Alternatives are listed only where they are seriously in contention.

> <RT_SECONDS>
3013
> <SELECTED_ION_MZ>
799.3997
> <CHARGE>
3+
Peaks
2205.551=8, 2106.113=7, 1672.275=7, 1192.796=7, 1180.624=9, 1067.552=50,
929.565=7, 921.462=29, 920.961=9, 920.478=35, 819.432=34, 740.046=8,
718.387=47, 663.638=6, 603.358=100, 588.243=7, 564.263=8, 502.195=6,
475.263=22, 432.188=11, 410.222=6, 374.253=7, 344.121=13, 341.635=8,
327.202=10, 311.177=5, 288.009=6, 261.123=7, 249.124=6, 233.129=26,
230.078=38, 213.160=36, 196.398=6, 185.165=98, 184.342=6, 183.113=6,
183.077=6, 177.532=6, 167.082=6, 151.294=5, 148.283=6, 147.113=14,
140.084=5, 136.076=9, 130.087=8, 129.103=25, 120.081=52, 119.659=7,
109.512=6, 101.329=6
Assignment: IVNDNPYGNGTAIFTTN[+0.9840]GATARK [0.99]
PTMs: deamidation on N17; Chemical formula: C103H162N30O36; Calculated mass: 2395.1768 Da; Intensity explained: 75%; Cleavages seen: 11 of 22; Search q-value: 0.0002; From protein: Methylmalonate-semialdehyde/malonate-semialdehyde dehydrogenase [acylating], mitochondrial (Aldh6a1, Q9EQ20); Residues: 437-459; Organism: Mus musculus; Measured neutral mass: 2395.177 Da; Order not shown by the fragments: I1-V2, D4-N5, P6-A12, G18-T20, A21-R22
Peak labels: 120.081: immonium F, 129.103: y1-18, 130.087: y1-17, 136.076: immonium Y, 147.113: y1, 185.165: a2, 213.160: b2, 230.078: int ND, 233.129: int PY-28, 249.124: int FT, 261.123: int PY, 327.202: b3, 344.121: int NDN, 374.253: y3, 410.222: y8^2+, 432.188: int NPYG, 603.358: y6, 718.387: y7, 819.432: y8, 920.478: y9, 920.961: y18^2+, 1067.552: y10, 1180.624: y11

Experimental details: The sample was taken from Mus musculus. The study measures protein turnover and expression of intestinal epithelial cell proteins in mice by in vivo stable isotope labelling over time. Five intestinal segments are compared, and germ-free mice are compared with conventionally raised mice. Recorded for this sample: fraction: SAX fraction pH 3. enzyme=trypsin. The experiment used HCD for fragmentation.